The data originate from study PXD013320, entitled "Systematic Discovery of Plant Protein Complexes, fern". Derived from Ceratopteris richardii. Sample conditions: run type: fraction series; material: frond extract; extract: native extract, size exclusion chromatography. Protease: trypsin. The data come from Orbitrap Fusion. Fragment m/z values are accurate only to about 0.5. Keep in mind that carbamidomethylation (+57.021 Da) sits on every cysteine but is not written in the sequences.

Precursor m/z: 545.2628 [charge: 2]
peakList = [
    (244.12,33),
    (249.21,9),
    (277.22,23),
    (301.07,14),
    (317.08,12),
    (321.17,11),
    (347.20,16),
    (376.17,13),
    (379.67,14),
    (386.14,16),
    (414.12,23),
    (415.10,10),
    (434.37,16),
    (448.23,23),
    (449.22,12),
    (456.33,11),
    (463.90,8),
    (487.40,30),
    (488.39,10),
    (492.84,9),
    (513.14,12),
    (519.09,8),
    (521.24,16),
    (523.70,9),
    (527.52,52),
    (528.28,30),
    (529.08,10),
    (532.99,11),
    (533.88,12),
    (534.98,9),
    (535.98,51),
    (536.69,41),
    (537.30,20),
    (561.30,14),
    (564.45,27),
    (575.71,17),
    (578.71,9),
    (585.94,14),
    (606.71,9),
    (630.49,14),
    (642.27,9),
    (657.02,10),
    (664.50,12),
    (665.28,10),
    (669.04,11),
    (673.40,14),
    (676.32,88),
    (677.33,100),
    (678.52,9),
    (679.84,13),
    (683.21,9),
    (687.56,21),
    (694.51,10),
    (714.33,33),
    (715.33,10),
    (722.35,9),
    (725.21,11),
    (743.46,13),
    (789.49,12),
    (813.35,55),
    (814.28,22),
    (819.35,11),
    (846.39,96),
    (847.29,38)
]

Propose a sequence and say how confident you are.
DQGIDLTGDR
Confidence: 99%
Other candidates: nothing close

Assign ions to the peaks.
y8 (846.39); y6 (676.32); parent-H2O++ (535.98); y8 isotope (847.29); b2 (244.12); y4 (448.23); b4 (414.12); y3 (347.20); y5 (561.30); b3 (301.07); y7 (789.49); b6 (642.27)

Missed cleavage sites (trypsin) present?
Missed sites: 0.

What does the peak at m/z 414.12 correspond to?
The identity of the m/z 414.12 peak is b4: the first 4 residues (DQGI), charge 1+.